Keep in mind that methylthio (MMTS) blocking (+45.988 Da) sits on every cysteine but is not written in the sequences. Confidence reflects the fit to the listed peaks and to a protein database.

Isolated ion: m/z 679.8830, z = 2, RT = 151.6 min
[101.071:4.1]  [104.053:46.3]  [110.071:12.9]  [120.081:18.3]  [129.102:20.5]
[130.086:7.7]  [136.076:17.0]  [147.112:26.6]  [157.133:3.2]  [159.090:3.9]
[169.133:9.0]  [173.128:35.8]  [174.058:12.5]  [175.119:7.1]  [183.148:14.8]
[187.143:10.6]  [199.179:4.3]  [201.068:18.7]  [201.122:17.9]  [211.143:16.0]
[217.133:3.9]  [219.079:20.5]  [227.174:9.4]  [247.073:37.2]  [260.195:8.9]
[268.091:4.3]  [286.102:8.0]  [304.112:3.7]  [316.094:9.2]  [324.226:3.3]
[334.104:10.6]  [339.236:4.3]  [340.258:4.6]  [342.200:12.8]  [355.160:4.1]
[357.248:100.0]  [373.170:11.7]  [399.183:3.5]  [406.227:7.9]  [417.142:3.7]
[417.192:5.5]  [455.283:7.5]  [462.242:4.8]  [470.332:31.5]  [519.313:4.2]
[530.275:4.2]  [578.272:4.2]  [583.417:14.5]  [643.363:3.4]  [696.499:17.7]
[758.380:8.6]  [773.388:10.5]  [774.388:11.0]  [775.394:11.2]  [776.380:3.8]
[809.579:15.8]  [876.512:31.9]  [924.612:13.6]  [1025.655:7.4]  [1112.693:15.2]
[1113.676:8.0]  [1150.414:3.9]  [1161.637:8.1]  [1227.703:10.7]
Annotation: 147.112 is y1, 260.195 is y2, 357.248 is y3, 470.332 is y4, 583.417 is y5, 696.499 is y6, 809.579 is y7, 924.612 is y8, 1025.655 is y9, 1112.693 is y10, 1227.703 is y11, 247.073 is b2, 334.104 is b3, 129.102 is y1-H2O, 130.086 is y1-NH3, 339.236 is y3-H2O, 316.094 is b3-H2O, 417.142 is b4-H2O, 219.079 is a2, 183.148 is LP-CO internal, 199.179 is LI-CO internal, 211.143 is LP internal, 227.174 is LI internal, 286.102 is DST-H2O internal, 304.112 is DST internal, 324.226 is LLP internal, 340.258 is LIL internal, 342.200 is DLI internal, 455.283 is DLIL internal, 104.053 is immonium M
Plausible peptides: {"MDSTDLILLPLK": "very high"}
Modified residues: none
Chemical formula: C61H107N13O19S
Monoisotopic mass: 1357.7527 Da
Precursor error: -0.9 ppm
Cleavages seen: 11 of 11
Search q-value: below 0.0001
Protein: K(+)/H(+) antiporter 1 (KHA1, P40309)
Residues: 643-654
Organism: Saccharomyces cerevisiae

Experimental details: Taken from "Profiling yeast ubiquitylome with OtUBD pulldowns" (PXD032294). The biological source of the sample is Saccharomyces cerevisiae. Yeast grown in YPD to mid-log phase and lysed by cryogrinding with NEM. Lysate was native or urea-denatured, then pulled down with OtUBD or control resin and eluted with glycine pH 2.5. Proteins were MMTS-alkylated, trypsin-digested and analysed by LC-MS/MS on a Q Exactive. Sample details: material: whole cell lysate, affinity pulldown eluate; medium: YPD; time: mid-exponential phase. Protein cleavage by trypsin. These spectra were measured on Q Exactive.